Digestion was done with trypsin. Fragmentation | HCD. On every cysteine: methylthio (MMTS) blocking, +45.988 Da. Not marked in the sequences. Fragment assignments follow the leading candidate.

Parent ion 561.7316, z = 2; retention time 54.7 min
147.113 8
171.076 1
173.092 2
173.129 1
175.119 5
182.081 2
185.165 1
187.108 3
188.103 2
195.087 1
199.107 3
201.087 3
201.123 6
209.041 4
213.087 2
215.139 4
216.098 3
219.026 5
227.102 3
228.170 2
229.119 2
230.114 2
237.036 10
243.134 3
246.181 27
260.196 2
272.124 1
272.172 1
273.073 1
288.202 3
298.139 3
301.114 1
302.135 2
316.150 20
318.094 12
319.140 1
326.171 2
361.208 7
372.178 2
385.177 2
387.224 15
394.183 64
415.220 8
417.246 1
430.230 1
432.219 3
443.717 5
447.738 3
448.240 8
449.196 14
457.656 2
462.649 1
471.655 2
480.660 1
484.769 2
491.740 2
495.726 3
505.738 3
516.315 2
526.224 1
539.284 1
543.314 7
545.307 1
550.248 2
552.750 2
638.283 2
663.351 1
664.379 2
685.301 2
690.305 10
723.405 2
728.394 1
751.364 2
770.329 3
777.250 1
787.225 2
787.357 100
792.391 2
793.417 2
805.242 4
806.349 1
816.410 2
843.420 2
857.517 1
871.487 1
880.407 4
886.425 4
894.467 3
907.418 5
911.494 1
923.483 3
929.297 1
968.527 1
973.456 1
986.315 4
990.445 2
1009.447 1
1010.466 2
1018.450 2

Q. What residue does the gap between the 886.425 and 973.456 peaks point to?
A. The two peaks differ by 87.031; this matches serine (S), residue mass 87.032.

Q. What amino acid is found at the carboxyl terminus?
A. R, that is, arginine.

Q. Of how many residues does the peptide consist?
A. The peptide is 9 residues long.

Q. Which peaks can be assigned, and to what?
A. y(1) (175.12), internal SV (187.11), internal PE-CO (199.11), a(2) (209.04), b(2)-H2O (219.03), internal PE (227.10), b(2) (237.04), b(3)-H2O (318.09), internal VPE (326.17), y(6)-H2O²⁺ (385.18), y(6)²⁺ (394.18), y(3) (432.22), y(7)²⁺ (443.72), y(5) (690.31), y(6)-NH3 (770.33), y(6) (787.36), y(7) (886.43), y(8) (973.46)

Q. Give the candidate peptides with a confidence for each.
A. CSVPEEQER, probability 99%

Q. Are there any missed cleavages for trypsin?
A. Zero missed sites.

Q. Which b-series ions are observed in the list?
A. b2.

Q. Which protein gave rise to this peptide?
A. MORC family CW-type zinc finger protein 4 (Morc4, Q8BMD7), residues 461 to 469.

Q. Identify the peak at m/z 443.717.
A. The peak at m/z 443.717 is assigned to y(7)²⁺, which represents the last 7 residues (VPEEQER), charge 2+.